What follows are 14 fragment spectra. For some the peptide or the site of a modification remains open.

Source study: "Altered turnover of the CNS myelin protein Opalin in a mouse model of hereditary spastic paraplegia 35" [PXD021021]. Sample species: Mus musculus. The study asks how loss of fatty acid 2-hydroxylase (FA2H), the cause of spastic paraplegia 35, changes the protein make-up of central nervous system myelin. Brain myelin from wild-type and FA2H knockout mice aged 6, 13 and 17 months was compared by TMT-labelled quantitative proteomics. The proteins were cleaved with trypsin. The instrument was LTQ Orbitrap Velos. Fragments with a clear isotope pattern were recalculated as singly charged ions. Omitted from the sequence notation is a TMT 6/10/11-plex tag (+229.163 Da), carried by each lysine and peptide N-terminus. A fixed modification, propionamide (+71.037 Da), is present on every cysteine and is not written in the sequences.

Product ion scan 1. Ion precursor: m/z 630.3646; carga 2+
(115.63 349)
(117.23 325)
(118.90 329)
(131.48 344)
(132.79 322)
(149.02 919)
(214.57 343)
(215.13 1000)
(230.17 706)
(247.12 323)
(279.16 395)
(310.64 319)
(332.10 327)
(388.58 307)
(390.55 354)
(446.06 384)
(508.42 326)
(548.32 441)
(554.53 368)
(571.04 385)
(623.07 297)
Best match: unassigned

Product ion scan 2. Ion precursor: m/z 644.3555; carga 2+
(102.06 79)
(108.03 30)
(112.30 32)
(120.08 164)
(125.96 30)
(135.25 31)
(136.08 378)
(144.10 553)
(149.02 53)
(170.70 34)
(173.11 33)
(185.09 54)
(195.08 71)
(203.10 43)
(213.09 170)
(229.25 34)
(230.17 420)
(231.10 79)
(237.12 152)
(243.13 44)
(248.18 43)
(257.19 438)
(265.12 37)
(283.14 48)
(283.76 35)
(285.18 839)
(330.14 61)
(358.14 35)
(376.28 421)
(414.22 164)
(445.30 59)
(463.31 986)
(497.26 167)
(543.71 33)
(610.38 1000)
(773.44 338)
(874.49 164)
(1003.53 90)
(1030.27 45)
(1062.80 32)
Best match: not identified

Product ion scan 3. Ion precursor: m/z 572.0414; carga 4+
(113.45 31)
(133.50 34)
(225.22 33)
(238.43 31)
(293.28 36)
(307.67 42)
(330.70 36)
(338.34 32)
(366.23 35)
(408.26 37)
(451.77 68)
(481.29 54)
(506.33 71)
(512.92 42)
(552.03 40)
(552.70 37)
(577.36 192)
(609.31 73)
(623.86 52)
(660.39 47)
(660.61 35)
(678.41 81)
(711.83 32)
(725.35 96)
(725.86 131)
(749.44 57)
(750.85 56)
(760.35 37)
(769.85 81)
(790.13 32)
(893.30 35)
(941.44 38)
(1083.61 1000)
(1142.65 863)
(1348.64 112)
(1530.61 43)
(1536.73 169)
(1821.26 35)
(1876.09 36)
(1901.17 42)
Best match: unidentified

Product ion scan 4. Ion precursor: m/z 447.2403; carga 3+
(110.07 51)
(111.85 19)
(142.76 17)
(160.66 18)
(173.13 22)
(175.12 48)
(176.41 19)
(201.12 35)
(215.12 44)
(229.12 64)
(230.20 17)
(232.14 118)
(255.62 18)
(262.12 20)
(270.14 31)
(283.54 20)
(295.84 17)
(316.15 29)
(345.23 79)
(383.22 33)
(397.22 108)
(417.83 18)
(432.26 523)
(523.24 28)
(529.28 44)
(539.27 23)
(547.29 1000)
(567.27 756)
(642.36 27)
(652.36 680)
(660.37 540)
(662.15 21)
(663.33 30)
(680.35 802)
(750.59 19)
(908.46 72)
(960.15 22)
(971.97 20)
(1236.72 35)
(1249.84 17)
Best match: no confident match

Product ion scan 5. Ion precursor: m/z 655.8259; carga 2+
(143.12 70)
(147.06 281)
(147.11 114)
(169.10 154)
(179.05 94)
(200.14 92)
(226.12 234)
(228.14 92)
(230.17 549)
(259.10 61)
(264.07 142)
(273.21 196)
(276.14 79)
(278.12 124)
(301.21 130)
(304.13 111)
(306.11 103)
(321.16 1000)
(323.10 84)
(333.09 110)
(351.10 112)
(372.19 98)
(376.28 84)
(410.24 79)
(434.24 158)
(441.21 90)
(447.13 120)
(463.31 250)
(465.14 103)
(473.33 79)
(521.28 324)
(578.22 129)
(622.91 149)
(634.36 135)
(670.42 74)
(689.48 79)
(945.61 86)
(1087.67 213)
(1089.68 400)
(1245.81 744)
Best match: not identified

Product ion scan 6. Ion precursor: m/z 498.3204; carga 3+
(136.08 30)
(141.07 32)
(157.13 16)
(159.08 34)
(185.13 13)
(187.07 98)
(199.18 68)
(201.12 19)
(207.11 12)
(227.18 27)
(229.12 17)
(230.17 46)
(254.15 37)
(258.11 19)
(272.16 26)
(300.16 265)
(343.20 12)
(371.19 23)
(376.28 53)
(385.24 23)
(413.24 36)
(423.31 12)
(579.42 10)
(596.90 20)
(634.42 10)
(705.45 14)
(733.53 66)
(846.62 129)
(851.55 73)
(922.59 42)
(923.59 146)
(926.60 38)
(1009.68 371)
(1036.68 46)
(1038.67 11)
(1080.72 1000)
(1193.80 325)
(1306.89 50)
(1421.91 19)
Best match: not identified

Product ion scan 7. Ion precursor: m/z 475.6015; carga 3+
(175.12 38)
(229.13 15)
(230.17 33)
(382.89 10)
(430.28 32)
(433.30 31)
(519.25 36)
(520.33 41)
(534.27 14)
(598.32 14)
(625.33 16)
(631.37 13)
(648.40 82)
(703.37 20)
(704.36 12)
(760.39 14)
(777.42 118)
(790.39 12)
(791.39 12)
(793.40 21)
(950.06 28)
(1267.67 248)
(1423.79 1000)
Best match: ERFDQSGK
ID confidence: 0.70
Peak identities: [(777.42, "b4"), (648.40, "y4"), (520.33, "y3"), (230.17, "intact tag"), (433.30, "y2"), (760.39, "b4-NH3"), (631.37, "y4-NH3")]

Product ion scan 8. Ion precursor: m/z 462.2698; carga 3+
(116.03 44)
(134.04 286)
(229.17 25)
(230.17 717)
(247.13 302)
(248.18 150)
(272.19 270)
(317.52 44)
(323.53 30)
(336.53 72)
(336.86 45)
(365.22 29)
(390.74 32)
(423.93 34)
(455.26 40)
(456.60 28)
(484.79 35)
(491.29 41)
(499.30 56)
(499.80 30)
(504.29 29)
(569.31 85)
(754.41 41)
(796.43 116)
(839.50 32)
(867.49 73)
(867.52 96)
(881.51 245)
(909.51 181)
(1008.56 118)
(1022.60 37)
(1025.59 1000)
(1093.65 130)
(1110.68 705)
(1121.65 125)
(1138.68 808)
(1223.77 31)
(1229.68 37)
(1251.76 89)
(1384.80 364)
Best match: no peptide assigned

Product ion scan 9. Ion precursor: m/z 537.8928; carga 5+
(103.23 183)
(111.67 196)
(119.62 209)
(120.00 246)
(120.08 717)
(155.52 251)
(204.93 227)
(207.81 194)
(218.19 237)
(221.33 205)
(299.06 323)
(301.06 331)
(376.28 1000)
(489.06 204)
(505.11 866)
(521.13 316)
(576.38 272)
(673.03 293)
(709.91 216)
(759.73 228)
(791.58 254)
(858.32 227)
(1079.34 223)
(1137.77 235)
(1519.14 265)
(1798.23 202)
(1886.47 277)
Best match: no reliable match

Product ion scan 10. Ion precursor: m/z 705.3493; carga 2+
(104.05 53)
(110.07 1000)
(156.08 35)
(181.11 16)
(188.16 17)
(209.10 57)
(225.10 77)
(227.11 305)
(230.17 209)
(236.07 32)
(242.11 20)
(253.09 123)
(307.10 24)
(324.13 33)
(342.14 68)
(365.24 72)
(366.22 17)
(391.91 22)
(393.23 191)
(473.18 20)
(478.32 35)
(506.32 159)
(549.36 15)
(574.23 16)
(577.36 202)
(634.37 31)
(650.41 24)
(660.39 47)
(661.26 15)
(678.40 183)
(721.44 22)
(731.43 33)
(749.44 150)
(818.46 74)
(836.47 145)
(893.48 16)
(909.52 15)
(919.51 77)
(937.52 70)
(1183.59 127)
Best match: no reliable match

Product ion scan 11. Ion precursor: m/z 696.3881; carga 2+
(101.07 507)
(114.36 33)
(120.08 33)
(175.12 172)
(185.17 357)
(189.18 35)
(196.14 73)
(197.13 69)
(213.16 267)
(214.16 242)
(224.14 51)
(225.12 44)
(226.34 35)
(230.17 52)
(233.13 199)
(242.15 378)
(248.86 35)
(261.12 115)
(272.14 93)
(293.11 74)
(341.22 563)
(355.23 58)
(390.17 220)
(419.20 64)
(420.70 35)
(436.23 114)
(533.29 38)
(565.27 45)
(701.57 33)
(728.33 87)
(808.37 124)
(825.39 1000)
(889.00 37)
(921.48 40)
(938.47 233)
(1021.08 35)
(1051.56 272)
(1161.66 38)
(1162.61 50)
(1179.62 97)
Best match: no confident match

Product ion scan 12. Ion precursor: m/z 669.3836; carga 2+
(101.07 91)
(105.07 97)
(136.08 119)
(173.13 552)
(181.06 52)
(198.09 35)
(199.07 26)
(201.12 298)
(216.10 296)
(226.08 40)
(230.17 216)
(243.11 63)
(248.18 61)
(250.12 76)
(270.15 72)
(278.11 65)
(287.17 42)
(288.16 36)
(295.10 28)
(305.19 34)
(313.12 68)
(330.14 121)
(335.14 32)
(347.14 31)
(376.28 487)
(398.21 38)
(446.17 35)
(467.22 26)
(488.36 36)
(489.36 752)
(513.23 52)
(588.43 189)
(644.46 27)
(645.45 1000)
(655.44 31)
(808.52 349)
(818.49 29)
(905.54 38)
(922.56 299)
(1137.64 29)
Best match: unassigned

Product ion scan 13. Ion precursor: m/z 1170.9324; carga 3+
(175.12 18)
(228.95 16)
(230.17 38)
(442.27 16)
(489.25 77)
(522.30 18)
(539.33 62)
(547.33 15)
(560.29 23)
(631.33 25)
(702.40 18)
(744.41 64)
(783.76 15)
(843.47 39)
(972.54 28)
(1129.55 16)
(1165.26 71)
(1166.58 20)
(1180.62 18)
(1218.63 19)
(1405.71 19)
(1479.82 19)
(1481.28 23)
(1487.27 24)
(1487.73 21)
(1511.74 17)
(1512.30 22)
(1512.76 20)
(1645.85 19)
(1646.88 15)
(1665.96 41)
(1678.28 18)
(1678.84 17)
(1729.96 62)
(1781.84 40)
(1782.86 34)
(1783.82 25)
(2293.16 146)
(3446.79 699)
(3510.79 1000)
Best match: SGDAAIVEM(+15.99)VPGKPMCVESFSQYPPLGR
ID confidence: 0.90
Explained intensity: 62%; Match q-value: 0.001; Protein: Elongation factor 1-alpha 2 (Eef1a2, P62631); Taxon: Mus musculus
Peak identities: [(3510.79, "p"), (2293.16, "y18"), (489.25, "b3"), (1165.26, "p-NH3+++"), (744.41, "b6"), (539.33, "y5"), (1729.96, "b13"), (1665.96, "b13-CH4SO"), (1781.84, "y15"), (843.47, "b7"), (230.17, "intact tag"), (631.33, "b5"), (560.29, "b4"), (1218.63, "b10"), (1180.62, "b18++"), (175.12, "y1"), (522.30, "y5-NH3"), (702.40, "y6"), (442.27, "y4")]

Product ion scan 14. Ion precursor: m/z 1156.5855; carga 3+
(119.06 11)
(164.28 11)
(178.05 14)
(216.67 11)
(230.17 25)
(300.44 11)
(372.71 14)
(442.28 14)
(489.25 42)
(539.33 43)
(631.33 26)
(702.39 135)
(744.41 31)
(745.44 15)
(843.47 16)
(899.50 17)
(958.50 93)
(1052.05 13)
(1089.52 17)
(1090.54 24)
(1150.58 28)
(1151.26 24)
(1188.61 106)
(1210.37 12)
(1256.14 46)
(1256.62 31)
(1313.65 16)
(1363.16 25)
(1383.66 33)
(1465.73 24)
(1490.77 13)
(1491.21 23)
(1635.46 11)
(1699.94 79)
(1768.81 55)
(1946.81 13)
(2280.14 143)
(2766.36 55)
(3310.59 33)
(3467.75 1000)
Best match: SGDAAIVDMVPGKPMCVESFSDYPPLGR
ID confidence: 0.90
Explained intensity: 82%; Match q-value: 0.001; Protein: Elongation factor 1-alpha 1 (Eef1a1, P10126); Taxon: Mus musculus
Peak identities: [(3467.75, "p"), (2280.14, "y18"), (702.39, "y6"), (1188.61, "b10"), (958.50, "b8"), (1699.94, "b13"), (1768.81, "y15"), (2766.36, "b22"), (539.33, "y5"), (489.25, "b3"), (1383.66, "b22++"), (744.41, "b6"), (1150.58, "p-H2O+++"), (631.33, "b5"), (230.17, "intact tag"), (843.47, "b7"), (442.28, "y4")]